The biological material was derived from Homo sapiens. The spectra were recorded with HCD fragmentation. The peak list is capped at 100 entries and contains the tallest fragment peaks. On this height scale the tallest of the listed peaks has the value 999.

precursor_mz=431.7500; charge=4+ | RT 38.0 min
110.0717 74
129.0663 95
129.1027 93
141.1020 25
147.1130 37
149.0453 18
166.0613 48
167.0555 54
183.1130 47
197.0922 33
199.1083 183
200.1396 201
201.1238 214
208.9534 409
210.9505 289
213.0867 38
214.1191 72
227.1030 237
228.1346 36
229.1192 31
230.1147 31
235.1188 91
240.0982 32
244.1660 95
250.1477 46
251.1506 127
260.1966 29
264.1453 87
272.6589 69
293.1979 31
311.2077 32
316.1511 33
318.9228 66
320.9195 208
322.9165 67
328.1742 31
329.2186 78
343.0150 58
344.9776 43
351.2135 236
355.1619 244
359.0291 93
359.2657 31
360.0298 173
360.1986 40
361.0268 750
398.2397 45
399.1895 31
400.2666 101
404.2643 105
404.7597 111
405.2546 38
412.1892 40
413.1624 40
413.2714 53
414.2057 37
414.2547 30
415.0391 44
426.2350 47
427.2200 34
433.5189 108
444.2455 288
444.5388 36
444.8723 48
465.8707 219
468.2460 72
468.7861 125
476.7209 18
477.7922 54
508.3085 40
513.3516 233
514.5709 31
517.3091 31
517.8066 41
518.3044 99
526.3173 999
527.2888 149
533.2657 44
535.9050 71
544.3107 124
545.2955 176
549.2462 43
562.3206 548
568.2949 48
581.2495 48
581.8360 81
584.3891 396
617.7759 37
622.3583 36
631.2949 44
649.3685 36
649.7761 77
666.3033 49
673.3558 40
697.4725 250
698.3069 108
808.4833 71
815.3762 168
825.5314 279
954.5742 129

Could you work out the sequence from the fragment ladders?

A neutral mass of 1722.971 Da follows from the precursor at m/z 431.7500 with charge 4+.

y ions in order from the C-terminus, measured from water plus a proton (19.018):
y1 147.1130: +128.0952 = K
y2 244.1660: +97.0530 = P
y3 400.2666: +156.1006 = R
y4 513.3516: +113.0850 = L/I
y5 584.3891: +71.0375 = A
y6 697.4725: +113.0834 = L/I
y7 825.5314: +128.0589 = Q
y8 954.5742: +129.0428 = E
Gap from the last y ion to MH+: 769.40 = an open gap

b series, read from the N-terminus, starting from a proton (1.007):
b? 329.2186: +328.2113 = an open gap
b? 444.2455: +115.0269 = D
b? 545.2955: +101.0500 = T
b? 673.3558: +128.0603 = Q

Between the cleavages of b 673.3558 and y 954.5742, by the precursor mass: 97.06 = P

Partial sequence: [328.2113]DTQPEQLALRPK. Read L as L or I.

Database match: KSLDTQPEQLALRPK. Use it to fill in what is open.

328.2113 Da is KSL, whose residues add up to 328.211.
The peptide's calculated mass is 1722.963 Da.

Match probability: 0.99
Peaks accounted for: y1 (147.11), y2 (244.17), y3 (400.27), y4 (513.35), y5 (584.39), y6 (697.47), y7 (825.53), y7²⁺ (413.27), y8 (954.57), y8²⁺ (477.79), y9²⁺ (526.32), y9³⁺ (351.21), b3 (329.22), b4 (444.25), b5 (545.30), b6 (673.36), y1-H2O (129.10), y7-NH3²⁺ (404.76), y8-H2O²⁺ (468.79), y9-H2O²⁺ (517.31), y9-NH3²⁺ (517.81), y10-NH3²⁺ (581.84), b2-NH3 (199.11), b3-H2O (311.21), b4-H2O (426.24), b4-NH3 (427.22), b5-H2O²⁺ (264.15), b6-H2O²⁺ (328.17), int. SLD (316.15), int. QPE (355.16), int. PEQL (468.25)